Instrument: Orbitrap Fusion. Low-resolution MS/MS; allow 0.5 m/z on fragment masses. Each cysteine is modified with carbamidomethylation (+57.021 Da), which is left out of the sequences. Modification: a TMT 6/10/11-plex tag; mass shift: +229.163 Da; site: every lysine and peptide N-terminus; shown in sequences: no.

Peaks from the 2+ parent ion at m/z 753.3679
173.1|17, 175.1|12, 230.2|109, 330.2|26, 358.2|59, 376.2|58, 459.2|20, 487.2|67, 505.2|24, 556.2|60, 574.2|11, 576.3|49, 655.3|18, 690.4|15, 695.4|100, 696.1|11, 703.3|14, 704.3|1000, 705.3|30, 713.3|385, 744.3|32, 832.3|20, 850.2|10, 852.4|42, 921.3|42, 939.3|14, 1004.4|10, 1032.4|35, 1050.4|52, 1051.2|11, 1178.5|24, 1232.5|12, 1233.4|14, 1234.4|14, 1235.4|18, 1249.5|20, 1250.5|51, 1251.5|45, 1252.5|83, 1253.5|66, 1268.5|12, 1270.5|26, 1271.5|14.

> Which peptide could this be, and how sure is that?
1. QES(+79.97)FEAEK (confident, 99%)

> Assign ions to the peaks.
330.2: a1 | 376.2: y1 | 459.2: a2 | 487.2: b2 | 505.2: y2 | 556.2: b3-H3PO4 | 576.3: y3 | 703.3: b4-H3PO4 | 704.3: prec-H3PO4²⁺ | 744.3: prec-H2O²⁺ | 832.3: b5-H3PO4 | 852.4: y5 | 921.3: y6-H3PO4 | 1032.4: b7-H3PO4 | 1050.4: y7-H3PO4 | 1051.2: y7-H3PO4 13C